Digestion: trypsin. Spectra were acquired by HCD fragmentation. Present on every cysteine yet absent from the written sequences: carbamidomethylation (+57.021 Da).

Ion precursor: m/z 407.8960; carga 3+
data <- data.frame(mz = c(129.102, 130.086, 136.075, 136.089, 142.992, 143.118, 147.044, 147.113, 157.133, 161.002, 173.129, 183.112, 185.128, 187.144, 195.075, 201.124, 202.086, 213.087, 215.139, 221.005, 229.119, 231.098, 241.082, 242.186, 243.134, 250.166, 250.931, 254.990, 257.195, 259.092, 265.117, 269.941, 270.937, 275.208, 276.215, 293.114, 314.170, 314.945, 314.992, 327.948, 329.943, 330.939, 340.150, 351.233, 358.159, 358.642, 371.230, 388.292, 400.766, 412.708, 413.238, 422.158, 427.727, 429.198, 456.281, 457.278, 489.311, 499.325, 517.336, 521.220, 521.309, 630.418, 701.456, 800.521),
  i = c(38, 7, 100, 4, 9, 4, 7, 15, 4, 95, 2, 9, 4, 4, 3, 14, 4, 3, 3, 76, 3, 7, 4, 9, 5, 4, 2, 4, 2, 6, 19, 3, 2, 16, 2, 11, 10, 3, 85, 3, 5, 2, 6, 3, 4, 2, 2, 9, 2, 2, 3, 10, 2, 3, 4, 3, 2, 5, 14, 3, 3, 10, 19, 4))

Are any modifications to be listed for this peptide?
None to report.

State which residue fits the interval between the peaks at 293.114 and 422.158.
Delta = 129.044; match: glutamate (E) (residue mass 129.043).

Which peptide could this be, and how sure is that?
1. YEEVALEIKK - 99%

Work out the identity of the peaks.
129.10 y1-H2O, 130.09 y1-NH3, 136.08 imm(Y), 147.11 y1, 250.17 y4-H2O++, 257.20 y2-H2O, 265.12 a2, 275.21 y2, 293.11 b2, 314.17 int(ALE), 340.15 int(EEV-H2O), 351.23 y6++, 358.16 int(EEV), 371.23 int(EIK), 388.29 y3, 400.77 y7++, 413.24 int(EVAL), 422.16 b3, 429.20 int(EEVA), 456.28 y8-H2O++, 499.33 y4-H2O, 517.34 y4, 521.22 b4, 630.42 y5, 701.46 y6, 800.52 y7

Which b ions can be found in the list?
b2, b3 and b4.

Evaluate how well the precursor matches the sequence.
Expected m/z 407.8957; deviation +0.7 ppm.

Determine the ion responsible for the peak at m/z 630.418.
Peak m/z 630.418 -> y5: the last 5 residues (LEIKK), charge 1+.

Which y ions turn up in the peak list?
y1, y2, y3, y4, y5, y6 and y7.